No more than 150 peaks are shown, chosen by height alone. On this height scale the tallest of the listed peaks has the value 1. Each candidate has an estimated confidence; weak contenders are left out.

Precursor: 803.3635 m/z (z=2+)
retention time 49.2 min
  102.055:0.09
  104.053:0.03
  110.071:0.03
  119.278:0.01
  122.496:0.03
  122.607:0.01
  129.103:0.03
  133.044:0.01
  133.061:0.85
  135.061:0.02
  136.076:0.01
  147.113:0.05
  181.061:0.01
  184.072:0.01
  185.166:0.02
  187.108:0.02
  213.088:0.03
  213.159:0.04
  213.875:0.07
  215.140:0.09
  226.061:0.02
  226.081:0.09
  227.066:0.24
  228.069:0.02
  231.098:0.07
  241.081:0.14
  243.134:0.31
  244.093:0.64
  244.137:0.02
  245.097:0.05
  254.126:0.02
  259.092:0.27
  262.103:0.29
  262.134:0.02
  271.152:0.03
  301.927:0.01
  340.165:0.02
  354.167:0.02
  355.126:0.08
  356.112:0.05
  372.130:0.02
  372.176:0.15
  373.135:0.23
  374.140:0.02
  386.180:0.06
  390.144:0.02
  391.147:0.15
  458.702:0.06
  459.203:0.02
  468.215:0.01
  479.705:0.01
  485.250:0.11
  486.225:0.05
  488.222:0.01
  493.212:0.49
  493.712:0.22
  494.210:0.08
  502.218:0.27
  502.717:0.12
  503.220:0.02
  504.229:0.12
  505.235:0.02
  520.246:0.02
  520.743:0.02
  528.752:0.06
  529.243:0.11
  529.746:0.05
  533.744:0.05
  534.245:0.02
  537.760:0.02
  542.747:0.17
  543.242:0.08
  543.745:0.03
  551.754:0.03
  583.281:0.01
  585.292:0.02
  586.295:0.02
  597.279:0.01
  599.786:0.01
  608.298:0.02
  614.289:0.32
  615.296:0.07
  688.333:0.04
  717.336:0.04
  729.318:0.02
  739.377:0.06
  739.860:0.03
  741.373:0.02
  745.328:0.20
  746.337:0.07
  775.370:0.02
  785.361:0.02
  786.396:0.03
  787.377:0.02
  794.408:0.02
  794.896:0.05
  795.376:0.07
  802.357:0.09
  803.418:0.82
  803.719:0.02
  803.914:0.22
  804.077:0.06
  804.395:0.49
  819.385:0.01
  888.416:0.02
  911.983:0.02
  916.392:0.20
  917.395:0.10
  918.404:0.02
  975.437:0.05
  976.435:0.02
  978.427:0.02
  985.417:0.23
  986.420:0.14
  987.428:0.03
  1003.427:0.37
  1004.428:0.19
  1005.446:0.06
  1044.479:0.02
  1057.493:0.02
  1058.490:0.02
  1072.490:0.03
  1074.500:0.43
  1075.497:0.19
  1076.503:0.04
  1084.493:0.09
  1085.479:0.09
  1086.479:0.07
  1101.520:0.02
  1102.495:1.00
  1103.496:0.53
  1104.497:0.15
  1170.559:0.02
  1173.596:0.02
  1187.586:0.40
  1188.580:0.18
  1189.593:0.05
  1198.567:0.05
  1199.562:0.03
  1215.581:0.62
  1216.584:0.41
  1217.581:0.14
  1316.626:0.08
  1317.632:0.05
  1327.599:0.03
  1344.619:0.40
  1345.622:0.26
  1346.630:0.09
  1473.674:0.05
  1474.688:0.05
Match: NRDVEMGNSVIEEN (firm, 99%)
PTMs: none; Formula: C63H104N20O27S; Monoisotopic mass: 1604.7100 Da; Intensity explained: 78%; Bond coverage: 11 of 13; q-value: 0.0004; Source protein: Excitatory amino acid transporter 1 (Slc1a3, P56564); Residues: 504-517; Protein's organism: Mus musculus; Precursor neutral mass: 1604.712 Da; Peptide ends: one end was not made by the enzyme
Fragment assignments: 102.06 = Imm-E, 104.05 = Imm-M, 133.06 = y1, 185.17 = int VI-CO, 187.11 = int SV, 213.16 = int VI, 215.14 = int IE-CO, 231.10 = int EE-CO, 241.08 = int EE-H2O, 243.13 = int IE, 244.09 = y2-H2O, 244.14 = int IE+i, 245.10 = y2-H2O+i, 254.13 = b2-NH3, 259.09 = int EE, 262.10 = y2, 271.15 = b2, 354.17 = int IEE-H2O, 372.18 = int IEE, 373.14 = y3-H2O, 374.14 = y3-H2O+i, 386.18 = b3, 390.14 = int MGNS, 391.15 = y3, 458.70 = b8^2, 459.20 = b8^2+i, 468.22 = b4-NH3, 485.25 = b4, 486.23 = y4-H2O, 493.21 = b9-H2O^2, 493.71 = b9-H2O^2+i, 494.21 = b9-H2O^2+2i, 502.22 = b9^2, 502.72 = b9^2+i, 503.22 = b9^2+2i, 504.23 = y4, 505.24 = y4+i, 542.75 = b10-H2O^2, 543.24 = b10-NH3^2, 543.75 = b10-NH3^2+i, 551.75 = b10^2, 585.29 = y5-H2O, 586.30 = a5, 599.79 = b11-NH3^2, 608.30 = b11^2, 614.29 = b5, 615.30 = b5+i, 717.34 = a6, 745.33 = b6, 746.34 = b6+i, 916.39 = b8, 917.40 = b8+i, 918.40 = b8+2i, 975.44 = a9, 976.44 = a9+i, 985.42 = b9-H2O, 986.42 = b9-H2O+i, 987.43 = b9-H2O+2i, 1003.43 = b9, 1004.43 = b9+i, 1074.50 = a10, 1075.50 = a10+i, 1076.50 = a10+2i, 1084.49 = b10-H2O, 1085.48 = b10-NH3, 1086.48 = b10-NH3+i, 1102.50 = b10, 1103.50 = b10+i, 1104.50 = b10+2i, 1187.59 = a11, 1188.58 = a11+i, 1189.59 = a11+2i, 1198.57 = b11-NH3, 1199.56 = b11-NH3+i, 1215.58 = b11, 1216.58 = b11+i, 1217.58 = b11+2i, 1316.63 = a12, 1317.63 = a12+i, 1327.60 = b12-NH3, 1344.62 = b12, 1345.62 = b12+i, 1346.63 = b12+2i, 1473.67 = b13, 1474.69 = b13+i

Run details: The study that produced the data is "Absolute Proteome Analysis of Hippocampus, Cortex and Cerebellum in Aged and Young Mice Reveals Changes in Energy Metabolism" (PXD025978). This sample is of Mus musculus origin. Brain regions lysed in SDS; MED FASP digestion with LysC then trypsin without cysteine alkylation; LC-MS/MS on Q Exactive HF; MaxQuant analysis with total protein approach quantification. Conditions of this sample: strain: C57BL/10J; extract: SDS lysate, MED FASP LysC and trypsin digest. The protease used was trypsin. Instrument and fragmentation method: Q Exactive HF, HCD.